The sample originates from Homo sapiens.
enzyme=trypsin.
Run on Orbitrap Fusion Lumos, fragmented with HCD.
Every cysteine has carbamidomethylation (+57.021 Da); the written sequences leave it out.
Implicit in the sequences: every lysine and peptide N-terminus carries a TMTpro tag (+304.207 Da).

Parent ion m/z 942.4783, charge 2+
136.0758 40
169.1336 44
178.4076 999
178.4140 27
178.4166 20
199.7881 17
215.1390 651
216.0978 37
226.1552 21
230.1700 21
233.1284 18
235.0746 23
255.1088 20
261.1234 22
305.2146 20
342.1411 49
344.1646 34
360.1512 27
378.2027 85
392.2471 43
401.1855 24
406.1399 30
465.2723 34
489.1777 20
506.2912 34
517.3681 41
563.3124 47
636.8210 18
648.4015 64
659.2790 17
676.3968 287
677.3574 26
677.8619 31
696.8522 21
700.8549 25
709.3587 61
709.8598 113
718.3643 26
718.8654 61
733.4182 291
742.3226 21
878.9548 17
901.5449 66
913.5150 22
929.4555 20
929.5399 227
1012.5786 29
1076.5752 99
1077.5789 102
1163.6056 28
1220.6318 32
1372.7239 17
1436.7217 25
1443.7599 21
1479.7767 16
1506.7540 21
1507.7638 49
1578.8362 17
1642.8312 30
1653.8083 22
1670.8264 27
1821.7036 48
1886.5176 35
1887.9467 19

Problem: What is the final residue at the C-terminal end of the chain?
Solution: Valine, symbol V.

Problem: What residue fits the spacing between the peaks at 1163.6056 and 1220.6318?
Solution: Here the gap is 57.0262, a match for glycine (G) with its residue mass of 57.0215.

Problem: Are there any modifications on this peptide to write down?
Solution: Yes, the peptide is modified: oxidation on M8.

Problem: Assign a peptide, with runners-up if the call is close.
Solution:
* SNGLGPVM[+15.9949]SGNTAYPV (99%)

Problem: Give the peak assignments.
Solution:
136.0758	Y immonium
215.1390	y2
216.0978	internal-NT
233.1284	internal-YP-CO
235.0746	internal-M[+15.9949]S
261.1234	internal-YP
305.2146	whole tag
344.1646	internal-PVM[+15.9949]
360.1512	internal-SGNT
378.2027	y3
392.2471	b1
401.1855	internal-GPVM[+15.9949]
406.1399	internal-M[+15.9949]SGN
506.2912	b2
563.3124	b3
648.4015	a4
676.3968	b4
733.4182	b5
901.5449	a7
929.5399	b7
1012.5786	b8-CH4SO
1076.5752	b8
1077.5789	b8+i
1163.6056	b9
1220.6318	b10
1506.7540	b13

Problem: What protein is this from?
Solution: Bifunctional phosphoribosylaminoimidazole carboxylase/phosphoribosylaminoimidazole succinocarboxamide synthetase (PAICS, P22234), residues 332 to 347.

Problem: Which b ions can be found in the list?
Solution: b1, b2, b3, b4, b5, b7, b8, b9, b10 and b13.

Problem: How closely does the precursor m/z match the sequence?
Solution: Theory gives m/z 942.4783; the error is then 0.0 ppm.